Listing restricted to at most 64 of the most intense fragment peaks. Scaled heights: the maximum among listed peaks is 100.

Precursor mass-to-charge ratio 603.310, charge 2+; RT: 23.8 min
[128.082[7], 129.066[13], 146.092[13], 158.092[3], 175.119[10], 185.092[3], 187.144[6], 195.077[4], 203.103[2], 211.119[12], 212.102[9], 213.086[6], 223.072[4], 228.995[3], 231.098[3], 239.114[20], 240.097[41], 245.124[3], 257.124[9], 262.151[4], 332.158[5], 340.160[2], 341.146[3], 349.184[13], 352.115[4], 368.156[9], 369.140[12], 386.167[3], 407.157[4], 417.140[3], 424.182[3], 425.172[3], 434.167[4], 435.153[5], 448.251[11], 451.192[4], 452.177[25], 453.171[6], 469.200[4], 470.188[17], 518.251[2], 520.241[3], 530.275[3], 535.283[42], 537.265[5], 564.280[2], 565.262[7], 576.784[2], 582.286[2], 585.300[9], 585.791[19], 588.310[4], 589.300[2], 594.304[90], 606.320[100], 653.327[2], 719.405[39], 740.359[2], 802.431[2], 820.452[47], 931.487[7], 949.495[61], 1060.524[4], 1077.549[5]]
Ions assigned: -
Peptide call: no peptide assigned

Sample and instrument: Conditions of this sample: organism: Metallosphaera javensis; material: whole cells; treatment: none (host monoculture). Protease: trypsin. The measurements used Orbitrap Exploris 480 as the mass spectrometer and HCD for fragmentation.